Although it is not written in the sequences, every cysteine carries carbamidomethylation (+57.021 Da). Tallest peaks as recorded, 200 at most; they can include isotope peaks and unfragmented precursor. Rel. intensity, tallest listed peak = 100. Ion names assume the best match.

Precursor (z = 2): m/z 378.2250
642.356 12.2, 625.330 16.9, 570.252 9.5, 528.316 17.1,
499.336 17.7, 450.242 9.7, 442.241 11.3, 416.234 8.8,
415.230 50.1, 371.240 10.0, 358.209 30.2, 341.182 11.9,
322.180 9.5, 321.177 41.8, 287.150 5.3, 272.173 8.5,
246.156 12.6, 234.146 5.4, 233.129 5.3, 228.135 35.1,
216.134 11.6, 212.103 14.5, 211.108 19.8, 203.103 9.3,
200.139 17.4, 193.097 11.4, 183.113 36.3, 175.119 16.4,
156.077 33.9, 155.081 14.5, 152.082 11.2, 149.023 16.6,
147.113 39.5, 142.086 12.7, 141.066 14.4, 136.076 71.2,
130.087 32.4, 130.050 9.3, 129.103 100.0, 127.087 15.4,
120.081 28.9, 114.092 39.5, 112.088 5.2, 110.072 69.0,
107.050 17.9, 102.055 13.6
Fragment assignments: 129.10 y1-H2O | 130.09 y1-NH3 | 147.11 y1 | 200.14 a2 | 211.11 b2-NH3 | 228.14 b2 | 341.18 y3-NH3 | 358.21 y3 | 415.23 y4 | 416.23 y4 isotope | 528.32 y5 | 625.33 y6-NH3 | 642.36 y6
Top candidate: LNIGPNK
Confidence: 99%
Modifications: none
Monoisotopic mass: 754.4337 Da
Intensity explained: 39%
Cleavages seen: 5 of 6
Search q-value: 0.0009
Protein: Collagen alpha-3(VI) chain (COL6A3, A0A5F5PTP6)
Position in protein: 1572-1578
Measured neutral mass: 754.435 Da

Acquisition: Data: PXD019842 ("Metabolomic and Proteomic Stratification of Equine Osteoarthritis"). The sample was taken from Equus caballus. The proteins were cleaved with trypsin. Spectra were acquired on Q Exactive.